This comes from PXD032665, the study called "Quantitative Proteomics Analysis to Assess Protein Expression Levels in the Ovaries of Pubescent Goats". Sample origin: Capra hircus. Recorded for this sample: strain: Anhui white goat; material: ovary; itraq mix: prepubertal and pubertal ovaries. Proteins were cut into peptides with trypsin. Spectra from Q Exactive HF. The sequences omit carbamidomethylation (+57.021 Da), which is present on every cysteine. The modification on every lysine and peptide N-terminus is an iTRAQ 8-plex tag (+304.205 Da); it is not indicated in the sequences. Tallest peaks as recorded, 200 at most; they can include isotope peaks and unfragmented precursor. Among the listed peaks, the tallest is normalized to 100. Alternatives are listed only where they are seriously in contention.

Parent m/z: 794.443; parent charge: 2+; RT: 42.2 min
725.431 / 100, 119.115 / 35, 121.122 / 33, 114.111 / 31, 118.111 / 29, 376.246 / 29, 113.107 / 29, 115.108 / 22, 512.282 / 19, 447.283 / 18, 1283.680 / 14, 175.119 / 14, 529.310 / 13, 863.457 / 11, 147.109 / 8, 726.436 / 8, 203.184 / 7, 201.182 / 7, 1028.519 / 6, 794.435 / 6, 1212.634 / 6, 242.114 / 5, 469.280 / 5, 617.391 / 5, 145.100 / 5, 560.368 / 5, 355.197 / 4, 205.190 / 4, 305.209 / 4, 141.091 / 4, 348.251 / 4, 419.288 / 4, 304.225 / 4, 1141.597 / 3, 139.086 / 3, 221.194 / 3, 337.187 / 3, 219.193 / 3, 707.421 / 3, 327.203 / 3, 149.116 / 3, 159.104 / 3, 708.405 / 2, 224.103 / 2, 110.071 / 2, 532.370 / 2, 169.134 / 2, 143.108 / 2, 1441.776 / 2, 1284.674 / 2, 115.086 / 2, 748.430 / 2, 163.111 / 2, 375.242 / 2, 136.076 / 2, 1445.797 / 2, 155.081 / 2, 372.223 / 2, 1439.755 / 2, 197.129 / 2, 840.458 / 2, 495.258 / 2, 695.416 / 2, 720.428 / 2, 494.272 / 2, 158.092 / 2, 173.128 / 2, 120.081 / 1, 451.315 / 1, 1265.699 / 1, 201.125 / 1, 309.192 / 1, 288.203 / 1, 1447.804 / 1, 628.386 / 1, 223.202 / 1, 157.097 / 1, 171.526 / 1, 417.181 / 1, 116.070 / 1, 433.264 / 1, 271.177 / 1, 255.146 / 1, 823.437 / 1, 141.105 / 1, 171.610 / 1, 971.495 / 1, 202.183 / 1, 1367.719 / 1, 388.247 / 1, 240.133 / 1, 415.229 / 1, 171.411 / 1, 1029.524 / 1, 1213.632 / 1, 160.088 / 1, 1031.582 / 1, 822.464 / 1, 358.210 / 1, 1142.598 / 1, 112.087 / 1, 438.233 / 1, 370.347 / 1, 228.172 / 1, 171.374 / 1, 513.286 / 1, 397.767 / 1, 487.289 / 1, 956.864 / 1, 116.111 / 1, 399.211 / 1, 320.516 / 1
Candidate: AALGMDPVPGSIR (confidence 0.99)
Calculated monoisotopic mass: 1586.8757 Da
Bond coverage: 10 of 12
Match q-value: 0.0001
From protein: Diphosphomevalonate decarboxylase (MVD, A0A452F9A1)
Taxon: Capra hircus
Order not shown by the fragments: P9-S11
Matched peaks: 175.119 is y1, 288.203 is y2, 529.310 is y5, 628.386 is y6, 725.431 is y7, 840.458 is y8, 971.495 is y9, 1028.519 is y10, 1141.597 is y11, 1212.634 is y12, 376.246 is b1, 447.283 is b2, 560.368 is b3, 617.391 is b4, 748.430 is b5, 863.457 is b6, 158.092 is y1-NH3, 271.177 is y2-NH3, 358.210 is y3-NH3, 415.229 is y4-NH3, 512.282 is y5-NH3, 707.421 is y7-H2O, 708.405 is y7-NH3, 823.437 is y8-NH3, 348.251 is a1, 419.288 is a2, 532.370 is a3, 155.081 is internal PG, 169.134 is internal PV-CO, 173.128 is internal SI-CO, 197.129 is internal PV, 201.125 is internal SI, 224.103 is internal PGS-H2O, 242.114 is internal PGS, 355.197 is internal PGSI, 417.181 is internal LGMD, 438.233 is internal PVPGS, 112.087 is immonium R-NH3, 113.107 is tag reporter, 114.111 is tag reporter, 115.108 is tag reporter, 116.111 is tag reporter, 118.111 is tag reporter, 119.115 is tag reporter, 121.122 is tag reporter, 513.286 is y5-NH3 M+1, 726.436 is y7 M+1, 1029.524 is y10 M+1, 1142.598 is y11 M+1, 1213.632 is y12 M+1